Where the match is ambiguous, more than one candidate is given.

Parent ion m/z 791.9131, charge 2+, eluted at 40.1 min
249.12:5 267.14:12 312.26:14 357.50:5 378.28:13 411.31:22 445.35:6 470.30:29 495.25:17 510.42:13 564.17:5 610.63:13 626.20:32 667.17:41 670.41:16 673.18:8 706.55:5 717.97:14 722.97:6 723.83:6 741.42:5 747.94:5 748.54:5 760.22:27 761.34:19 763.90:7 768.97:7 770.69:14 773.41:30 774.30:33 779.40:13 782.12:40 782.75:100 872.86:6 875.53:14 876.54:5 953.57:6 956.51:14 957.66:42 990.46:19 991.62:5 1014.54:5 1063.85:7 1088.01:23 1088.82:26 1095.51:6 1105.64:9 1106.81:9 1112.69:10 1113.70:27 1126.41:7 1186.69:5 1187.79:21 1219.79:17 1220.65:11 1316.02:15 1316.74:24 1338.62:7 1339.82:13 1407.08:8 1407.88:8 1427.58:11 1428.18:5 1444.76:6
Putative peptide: HEEVMPLTAVPEPK[+6.0201], 70%
Observed mass: 1581.812 Da
Annotated peaks:
249.12 5 b2-18
267.14 12 b2
312.26 14 ?
357.50 5 ?
378.28 13 b3-18
411.31 22 ?
445.35 6 ?
470.30 29 y9-18^2
495.25 17 b4
510.42 13 ?
564.17 5 ?
610.63 13 ?
626.20 32 b5
667.17 41 ?
670.41 16 ?
673.18 8 ?
706.55 5 ?
717.97 14 ?
722.97 6 ?
723.83 6 ?
741.42 5 ?
747.94 5 ?
748.54 5 ?
760.22 27 ?
761.34 19 ?
763.90 7 ?
768.97 7 ?
770.69 14 ?
773.41 30 ?
774.30 33 ?
779.40 13 ?
782.12 40 ?
782.75 100 precursor-18^2
872.86 6 ?
875.53 14 ?
876.54 5 ?
953.57 6 ?
956.51 14 ?
957.66 42 y9
990.46 19 b9-18
991.62 5 b9-18 iso1
1014.54 5 ?
1063.85 7 ?
1088.01 23 ?
1088.82 26 y10
1095.51 6 ?
1105.64 9 ?
1106.81 9 ?
1112.69 10 ?
1113.70 27 ?
1126.41 7 ?
1186.69 5 b11-18
1187.79 21 y11
1219.79 17 ?
1220.65 11 ?
1316.02 15 ?
1316.74 24 y12
1338.62 7 ?
1339.82 13 ?
1407.08 8 ?
1407.88 8 ?
1427.58 11 ?
1428.18 5 ?
1444.76 6 ?

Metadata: The sample originates from Saccharomyces cerevisiae. Recorded for this sample: material: mother cells; treatment: alpha-factor synchronization; time: one cell cycle after G1 release; fraction: fraction 4. The peptides come from proteins digested with trypsin. Data were collected on LTQ Orbitrap. MS2 resolution: low (0.5 m/z tolerance).